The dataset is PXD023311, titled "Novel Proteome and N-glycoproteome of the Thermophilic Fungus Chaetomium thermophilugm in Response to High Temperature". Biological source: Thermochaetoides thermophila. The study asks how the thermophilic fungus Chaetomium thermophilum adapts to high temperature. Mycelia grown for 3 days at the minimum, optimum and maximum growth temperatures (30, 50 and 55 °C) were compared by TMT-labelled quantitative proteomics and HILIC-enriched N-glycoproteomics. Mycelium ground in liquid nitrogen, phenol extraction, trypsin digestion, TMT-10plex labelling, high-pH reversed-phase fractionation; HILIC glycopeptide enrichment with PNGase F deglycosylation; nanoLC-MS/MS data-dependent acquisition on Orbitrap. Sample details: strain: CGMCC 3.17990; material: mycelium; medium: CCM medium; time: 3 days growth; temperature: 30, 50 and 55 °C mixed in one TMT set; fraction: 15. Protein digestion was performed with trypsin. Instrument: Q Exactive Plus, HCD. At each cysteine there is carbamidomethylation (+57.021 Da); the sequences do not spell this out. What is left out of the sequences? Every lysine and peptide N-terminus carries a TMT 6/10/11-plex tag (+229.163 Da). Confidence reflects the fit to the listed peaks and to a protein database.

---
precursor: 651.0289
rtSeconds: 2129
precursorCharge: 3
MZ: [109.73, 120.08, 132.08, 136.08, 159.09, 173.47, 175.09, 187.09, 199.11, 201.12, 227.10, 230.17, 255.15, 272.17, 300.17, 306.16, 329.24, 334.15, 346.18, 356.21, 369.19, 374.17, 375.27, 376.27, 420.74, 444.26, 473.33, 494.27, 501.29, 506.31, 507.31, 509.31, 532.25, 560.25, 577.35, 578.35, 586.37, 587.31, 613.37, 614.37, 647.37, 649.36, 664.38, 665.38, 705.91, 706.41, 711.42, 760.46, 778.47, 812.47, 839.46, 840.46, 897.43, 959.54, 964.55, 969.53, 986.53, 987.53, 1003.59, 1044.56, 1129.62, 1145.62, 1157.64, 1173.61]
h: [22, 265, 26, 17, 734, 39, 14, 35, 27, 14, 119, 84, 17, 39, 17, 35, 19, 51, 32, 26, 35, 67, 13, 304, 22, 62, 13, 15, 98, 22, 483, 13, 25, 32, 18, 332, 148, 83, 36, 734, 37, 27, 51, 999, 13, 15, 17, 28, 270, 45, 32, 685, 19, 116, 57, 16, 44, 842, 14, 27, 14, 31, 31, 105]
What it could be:
1. VN[+0.9840]GIPEFWLSAMK, probability 0.99
Modified residues: deamidation on N2 | Molecular formula: C86[13C]8H145N17[15N]2O23S | Share of listed intensity explained: 90% | Backbone bonds with an ion: 12 of 12 | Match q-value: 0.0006 | Source protein: Putative nucleosome assembly protein (CTHT_0028090, G0S7G8) | Location: 177-189 | Protein's organism: Chaetomium thermophilum | Precursor neutral mass: 1950.065 Da
Ions assigned: 120.08 is immonium F | 159.09 is immonium W | 199.11 is internal-PE-CO | 201.12 is internal-LS | 227.10 is internal-PE | 230.17 is whole tag | 272.17 is internal-WL-CO | 300.17 is internal-WL | 306.16 is internal-FW-CO | 329.24 is b1 | 334.15 is internal-FW | 374.17 is internal-PEF | 376.27 is y1 | 444.26 is b2 | 501.29 is b3 | 507.31 is y2 | 560.25 is internal-PEFW | 578.35 is y3 | 586.37 is a4 | 614.37 is b4 | 647.37 is y4-H2O | 665.38 is y4 | 711.42 is b5 | 760.46 is y5-H2O | 778.47 is y5 | 812.47 is a6 | 840.46 is b6 | 959.54 is a7 | 964.55 is y6 | 969.53 is b7-H2O | 987.53 is b7 | 1145.62 is a8 | 1173.61 is b8